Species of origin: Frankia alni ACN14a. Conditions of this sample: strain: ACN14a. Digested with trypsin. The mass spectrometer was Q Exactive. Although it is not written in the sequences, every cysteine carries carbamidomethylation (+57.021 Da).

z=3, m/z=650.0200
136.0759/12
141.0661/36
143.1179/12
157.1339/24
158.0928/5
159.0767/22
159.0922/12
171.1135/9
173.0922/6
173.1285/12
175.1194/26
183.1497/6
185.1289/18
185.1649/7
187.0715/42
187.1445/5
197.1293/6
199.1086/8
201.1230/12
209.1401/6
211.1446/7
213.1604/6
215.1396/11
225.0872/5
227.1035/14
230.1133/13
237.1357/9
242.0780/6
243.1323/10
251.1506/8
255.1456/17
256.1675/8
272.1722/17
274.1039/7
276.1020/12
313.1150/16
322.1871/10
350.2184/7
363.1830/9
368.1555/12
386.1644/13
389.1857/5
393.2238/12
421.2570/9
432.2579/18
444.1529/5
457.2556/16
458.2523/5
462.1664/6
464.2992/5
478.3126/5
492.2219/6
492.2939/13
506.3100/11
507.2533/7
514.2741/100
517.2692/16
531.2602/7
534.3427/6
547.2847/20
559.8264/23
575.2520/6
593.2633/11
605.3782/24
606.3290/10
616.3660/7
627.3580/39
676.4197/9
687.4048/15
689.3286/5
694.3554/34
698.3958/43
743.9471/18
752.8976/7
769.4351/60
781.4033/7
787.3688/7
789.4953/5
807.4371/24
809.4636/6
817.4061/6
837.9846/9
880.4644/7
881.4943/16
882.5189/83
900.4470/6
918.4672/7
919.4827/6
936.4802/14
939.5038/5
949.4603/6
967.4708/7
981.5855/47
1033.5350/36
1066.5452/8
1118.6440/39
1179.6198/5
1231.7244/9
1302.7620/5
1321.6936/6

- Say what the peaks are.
  143.1179 internal LG-CO; 157.1339 internal LA-CO; 158.0928 y1-NH3; 159.0767 a2; 171.1135 internal LG; 175.1194 y1; 185.1289 internal LA; 185.1649 internal VL-CO; 187.0715 b2; 209.1401 internal HV-CO; 213.1604 internal VL; 237.1357 internal HV; 251.1506 internal LH; 255.1456 y2-NH3; 256.1675 internal LAA; 272.1722 y2; 274.1039 b3; 276.1020 internal SGM; 313.1150 b4-H2O; 322.1871 internal ALH; 350.2184 internal LHV; 389.1857 internal SGML; 393.2238 internal AALH; 421.2570 internal ALHV; 444.1529 b5-H2O; 457.2556 y4; 462.1664 b5; 514.2741 y5; 559.8264 y11²⁺; 575.2520 b6; 616.3660 y12²⁺; 627.3580 y6; 687.4048 y14²⁺; 698.3958 y7; 743.9471 y15²⁺; 769.4351 y8; 809.4636 y16²⁺; 837.9846 y17²⁺; 881.4943 y18²⁺; 882.5189 y9; 949.4603 b10-H2O; 967.4708 b10; 981.5855 y10; 1066.5452 b11; 1118.6440 y11; 1179.6198 b12; 1231.7244 y12; 1302.7620 y13; 1321.6936 b14

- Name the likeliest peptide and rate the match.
  1. ADSGMLAALHVLAALGGQPR	very high, 99%

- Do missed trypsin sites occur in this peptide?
  No, none.